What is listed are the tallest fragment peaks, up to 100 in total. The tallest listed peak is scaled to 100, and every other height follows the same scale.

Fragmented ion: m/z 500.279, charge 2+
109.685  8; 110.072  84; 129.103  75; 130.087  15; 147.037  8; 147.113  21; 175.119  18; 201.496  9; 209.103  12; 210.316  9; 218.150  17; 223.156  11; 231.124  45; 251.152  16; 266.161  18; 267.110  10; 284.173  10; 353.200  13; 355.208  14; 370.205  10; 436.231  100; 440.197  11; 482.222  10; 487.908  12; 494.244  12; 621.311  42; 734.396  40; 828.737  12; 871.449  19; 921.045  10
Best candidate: KHIHEHAK
ID confidence: 99%
Mods: none
Formula: C44H70N16O11
Calculated monoisotopic mass: 998.5410 Da
Bond coverage: 6 of 7
Protein: Ubiquitin carboxyl-terminal hydrolase 22 (USP22, Q9UPT9)
Species: Homo sapiens
Precursor neutral mass: 998.543 Da
Residues the ladder does not order: H4-E5
Labelled peaks:
110.07	imm H
129.10	y(1)-H2O
130.09	y(1)-NH3
147.11	y(1)
209.10	int(HA)
218.15	y(2)
223.16	int(HI-CO)
251.15	int(HI)
266.16	b(2)
267.11	int(HE)
355.21	y(3)
436.23	y(7)(2+)
621.31	y(5)
734.40	y(6)
871.45	y(7)

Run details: The sample was sourced from Homo sapiens. The sample: material: cell line; strain: TOV112D. Protease used: trypsin. For these spectra the fragmentation method was HCD.